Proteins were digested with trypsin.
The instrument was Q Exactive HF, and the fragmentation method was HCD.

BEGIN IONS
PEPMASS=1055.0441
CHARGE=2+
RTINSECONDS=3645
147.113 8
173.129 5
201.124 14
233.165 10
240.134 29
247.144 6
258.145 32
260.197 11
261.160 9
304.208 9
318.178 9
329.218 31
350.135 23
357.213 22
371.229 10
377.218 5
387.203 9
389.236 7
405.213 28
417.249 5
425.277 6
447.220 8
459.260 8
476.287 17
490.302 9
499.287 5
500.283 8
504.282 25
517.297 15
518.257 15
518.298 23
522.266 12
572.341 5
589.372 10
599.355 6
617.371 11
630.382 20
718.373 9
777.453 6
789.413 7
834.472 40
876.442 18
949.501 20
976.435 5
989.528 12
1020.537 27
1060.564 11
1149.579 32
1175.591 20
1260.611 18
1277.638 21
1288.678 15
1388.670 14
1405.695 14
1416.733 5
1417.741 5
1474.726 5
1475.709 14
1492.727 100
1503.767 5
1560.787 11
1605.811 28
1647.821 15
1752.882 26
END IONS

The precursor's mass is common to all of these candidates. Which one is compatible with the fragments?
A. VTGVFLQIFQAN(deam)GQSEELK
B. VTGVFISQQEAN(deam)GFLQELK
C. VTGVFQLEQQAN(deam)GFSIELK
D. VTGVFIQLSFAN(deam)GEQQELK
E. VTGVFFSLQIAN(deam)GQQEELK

The peptide is VTGVFISQQEAN(deam)GFLQELK (B).

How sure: 99%
Ions assigned: 147.113 is y(1)+, 173.129 is a(2)+, 201.124 is b(2)+, 233.165 is internal FI-CO, 240.134 is b(3)-H2O+, 247.144 is internal VF, 258.145 is b(3)+, 260.197 is y(2)+, 261.160 is internal FI, 329.218 is a(4)+, 357.213 is b(4)+, 371.229 is y(3)-H2O+, 389.236 is y(3)+, 405.213 is internal TGVF, 417.249 is internal GVFI, 476.287 is a(5)+, 499.287 is y(4)-H2O+, 504.282 is b(5)+, 517.297 is y(4)+, 589.372 is a(6)+, 599.355 is b(6)-H2O+, 617.371 is b(6)+, 630.382 is y(5)+, 777.453 is y(6)+, 834.472 is y(7)+, 949.501 is y(8)+, 1020.537 is y(9)+, 1149.579 is y(10)+, 1260.611 is y(11)-NH3+, 1277.638 is y(11)+, 1388.670 is y(12)-NH3+, 1405.695 is y(12)+, 1474.726 is y(13)-H2O+, 1475.709 is y(13)-NH3+, 1492.727 is y(13)+, 1605.811 is y(14)+, 1752.882 is y(15)+